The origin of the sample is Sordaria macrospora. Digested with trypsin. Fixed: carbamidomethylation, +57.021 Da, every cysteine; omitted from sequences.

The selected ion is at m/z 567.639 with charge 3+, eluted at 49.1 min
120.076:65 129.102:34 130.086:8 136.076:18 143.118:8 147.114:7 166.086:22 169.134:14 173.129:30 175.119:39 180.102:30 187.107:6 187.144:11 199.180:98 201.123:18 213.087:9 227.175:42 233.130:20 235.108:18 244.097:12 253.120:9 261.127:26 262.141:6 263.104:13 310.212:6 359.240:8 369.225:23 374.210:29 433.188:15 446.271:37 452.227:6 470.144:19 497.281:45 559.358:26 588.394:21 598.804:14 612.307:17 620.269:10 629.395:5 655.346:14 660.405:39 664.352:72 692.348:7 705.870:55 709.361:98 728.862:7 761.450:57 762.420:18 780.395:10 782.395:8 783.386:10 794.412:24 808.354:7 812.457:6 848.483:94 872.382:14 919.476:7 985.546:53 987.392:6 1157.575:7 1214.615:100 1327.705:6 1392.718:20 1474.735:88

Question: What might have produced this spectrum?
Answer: ILM[+15.9949]LGGDHSTTLSALR
Match confidence: firm

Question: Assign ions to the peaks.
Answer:
| m/z | ion |
|---|---|
| 175.119 | y1+ |
| 359.240 | y3+ |
| 446.271 | y4+ |
| 559.358 | y5+ |
| 660.405 | y6+ |
| 761.450 | y7+ |
| 848.483 | y8+ |
| 985.546 | y9+ |
| 1214.615 | y12+ |
| 1327.705 | y13+ |
| 664.352 | y13++ |
| 1474.735 | y14+ |
| 794.412 | y15++ |
| 227.175 | b2+ |
| 374.210 | b3+ |
| 598.804 | y12-H2O++ |
| 655.346 | y13-H2O++ |
| 728.862 | y14-H2O++ |
| 310.212 | b3-CH4SO+ |
| 199.180 | a2+ |
| 173.129 | int(LS-CO) |
| 201.123 | int(LS) |
| 233.130 | int(LM[+15.9949]-CO) |
| 261.127 | int(LM[+15.9949]) |

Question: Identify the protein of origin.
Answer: Agmatinase (SMACR_04981, A0A8S8ZIJ4), residues 134 to 149.

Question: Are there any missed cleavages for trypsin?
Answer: None were missed.

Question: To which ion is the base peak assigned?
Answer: The peak at m/z 1214.615 belongs to y12+, i.e. the last 12 residues (GGDHSTTLSALR), charge 1+.

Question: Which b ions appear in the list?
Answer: b2 and b3.